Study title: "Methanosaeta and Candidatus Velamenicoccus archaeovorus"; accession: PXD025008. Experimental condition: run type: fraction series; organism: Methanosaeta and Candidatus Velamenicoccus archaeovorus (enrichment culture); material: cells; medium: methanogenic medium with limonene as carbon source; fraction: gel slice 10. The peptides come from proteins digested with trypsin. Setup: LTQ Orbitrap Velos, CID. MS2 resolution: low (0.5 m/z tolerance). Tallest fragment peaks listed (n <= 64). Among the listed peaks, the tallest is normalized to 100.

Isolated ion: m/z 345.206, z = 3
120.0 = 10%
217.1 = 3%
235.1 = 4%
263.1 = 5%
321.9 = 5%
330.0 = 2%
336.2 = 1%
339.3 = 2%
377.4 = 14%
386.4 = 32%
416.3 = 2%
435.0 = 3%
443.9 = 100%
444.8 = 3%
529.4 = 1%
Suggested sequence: FDEIILKR (very high)
Elemental formula: C48H80N12O13
Intensity explained: 94%
Cleavages seen: 5 of 7
Neutral mass: 1032.596 Da
Stretches of unproven order: L6-R8
Fragment annotation: 120.0 is immonium F, 235.1 is a2, 263.1 is b2, 321.9 is y5++, 377.4 is y6-H2O++, 386.4 is y6++, 416.3 is y3, 435.0 is y7-H2O++, 443.9 is y7++, 529.4 is y4